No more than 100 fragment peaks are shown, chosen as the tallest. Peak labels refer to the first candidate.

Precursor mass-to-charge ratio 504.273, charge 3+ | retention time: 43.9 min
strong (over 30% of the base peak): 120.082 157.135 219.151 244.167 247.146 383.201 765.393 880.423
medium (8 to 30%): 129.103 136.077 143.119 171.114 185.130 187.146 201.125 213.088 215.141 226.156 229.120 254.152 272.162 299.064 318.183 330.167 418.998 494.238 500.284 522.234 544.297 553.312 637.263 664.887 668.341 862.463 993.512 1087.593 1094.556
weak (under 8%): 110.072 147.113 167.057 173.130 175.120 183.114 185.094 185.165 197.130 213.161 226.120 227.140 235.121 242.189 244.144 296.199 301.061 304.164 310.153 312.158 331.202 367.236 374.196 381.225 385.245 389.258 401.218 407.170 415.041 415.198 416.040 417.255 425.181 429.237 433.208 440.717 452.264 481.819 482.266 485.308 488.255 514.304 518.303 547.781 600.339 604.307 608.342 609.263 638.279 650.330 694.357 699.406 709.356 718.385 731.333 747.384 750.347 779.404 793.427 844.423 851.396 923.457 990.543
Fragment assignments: 110.072 immonium H; 120.082 immonium F; 129.103 y1-H2O; 143.119 internal VA-CO; 147.113 y1; 171.114 internal VA; 173.130 internal VT-CO; 183.114 internal VT-H2O; 185.094 internal DP-CO; 187.146 internal TL-CO; 197.130 internal TL-H2O; 201.125 internal VT; 213.088 internal DP; 215.141 internal TL; 219.151 a2; 226.156 y2-H2O; 227.140 y2-NH3; 229.120 internal LD; 235.121 internal HP; 244.167 y2; 247.146 b2; 254.152 internal AVT-H2O; 272.162 internal AVT; 310.153 internal TAH; 312.158 internal TLD-H2O; 318.183 b3; 330.167 internal TLD; 374.196 y7-H2O 2+; 381.225 y3; 383.201 y7 2+; 385.245 internal AVTL; 389.258 a4; 417.255 b4; 425.181 internal DTAH; 429.237 internal VTLD; 440.717 y8 2+; 452.264 y4; 488.255 y9-H2O 2+; 518.303 b5; 522.234 internal PDTAH; 547.781 y10 2+; 553.312 y5; 650.330 y6-H2O; 668.341 y6; 747.384 y7-H2O; 765.393 y7; 880.423 y8; 993.512 y9; 1094.556 y10
Best hit: FVAVTLDPDTAHPK, 0.99
Mods: none
Share of listed intensity explained: 74%
Bonds covered: 12 of 13
From protein: Erythroid membrane-associated protein (ERMAP, Q96PL5)
Residues: 237-250
Order taken from the database: F1-V2

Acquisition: Sample origin: Homo sapiens. Fragmentation mode: HCD.